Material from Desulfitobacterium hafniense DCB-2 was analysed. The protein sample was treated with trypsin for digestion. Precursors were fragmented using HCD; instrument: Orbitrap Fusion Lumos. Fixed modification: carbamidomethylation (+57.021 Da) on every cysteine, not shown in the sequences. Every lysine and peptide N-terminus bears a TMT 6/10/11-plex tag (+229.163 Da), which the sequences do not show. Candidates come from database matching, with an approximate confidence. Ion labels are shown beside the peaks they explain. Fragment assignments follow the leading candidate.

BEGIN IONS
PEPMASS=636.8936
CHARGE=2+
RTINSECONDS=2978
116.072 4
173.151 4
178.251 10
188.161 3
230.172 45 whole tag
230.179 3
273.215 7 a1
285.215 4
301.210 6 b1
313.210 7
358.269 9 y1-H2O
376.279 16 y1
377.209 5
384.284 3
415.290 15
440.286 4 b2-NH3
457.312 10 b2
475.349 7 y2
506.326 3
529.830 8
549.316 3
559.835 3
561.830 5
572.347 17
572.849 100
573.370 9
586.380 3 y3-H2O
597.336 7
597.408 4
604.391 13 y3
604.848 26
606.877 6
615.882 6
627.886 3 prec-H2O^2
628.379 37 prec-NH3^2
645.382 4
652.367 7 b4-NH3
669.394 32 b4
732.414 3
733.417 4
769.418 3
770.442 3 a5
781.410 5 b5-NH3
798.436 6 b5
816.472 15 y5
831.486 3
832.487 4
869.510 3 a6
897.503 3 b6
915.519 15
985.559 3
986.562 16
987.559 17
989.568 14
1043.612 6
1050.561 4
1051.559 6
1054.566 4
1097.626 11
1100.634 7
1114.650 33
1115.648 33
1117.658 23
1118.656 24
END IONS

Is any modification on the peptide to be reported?
No modification to report.

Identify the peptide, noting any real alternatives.
ARPDEVK
Assignment confidence: 0.98

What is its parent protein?
Cell divisionFtsK/SpoIIIE (Dhaf_3131, B8G093), residues 475 to 481.

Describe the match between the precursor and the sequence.
A theoretical m/z of 636.8874 puts the error at +9.7 ppm.